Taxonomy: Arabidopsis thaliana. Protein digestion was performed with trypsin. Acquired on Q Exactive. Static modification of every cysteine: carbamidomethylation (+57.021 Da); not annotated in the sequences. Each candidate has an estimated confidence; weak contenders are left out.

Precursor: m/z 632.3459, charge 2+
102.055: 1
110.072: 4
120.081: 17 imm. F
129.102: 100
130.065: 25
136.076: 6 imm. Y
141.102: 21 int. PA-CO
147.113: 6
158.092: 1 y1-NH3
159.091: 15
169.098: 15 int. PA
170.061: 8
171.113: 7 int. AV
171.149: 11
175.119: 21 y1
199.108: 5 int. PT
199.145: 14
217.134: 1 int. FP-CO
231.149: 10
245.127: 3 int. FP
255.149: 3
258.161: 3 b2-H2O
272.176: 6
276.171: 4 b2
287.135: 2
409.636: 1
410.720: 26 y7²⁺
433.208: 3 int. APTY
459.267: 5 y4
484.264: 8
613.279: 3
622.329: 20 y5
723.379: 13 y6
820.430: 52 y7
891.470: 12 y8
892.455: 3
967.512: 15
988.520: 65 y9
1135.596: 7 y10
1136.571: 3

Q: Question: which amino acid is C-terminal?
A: Arginine, R.

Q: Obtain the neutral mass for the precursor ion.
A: 1262.677 Da; that is (m/z − 1.00728) times 2.

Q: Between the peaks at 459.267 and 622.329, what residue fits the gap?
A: Observed 163.062, residue mass 163.063, matched to tyrosine (Y).

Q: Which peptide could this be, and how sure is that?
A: KFPAPTYAVNR
How sure: very strong

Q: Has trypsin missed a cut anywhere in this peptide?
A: Uncut after K1; total 1.

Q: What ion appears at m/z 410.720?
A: The annotation at m/z 410.720 is y7²⁺, which stands for the last 7 residues (PTYAVNR), charge 2+.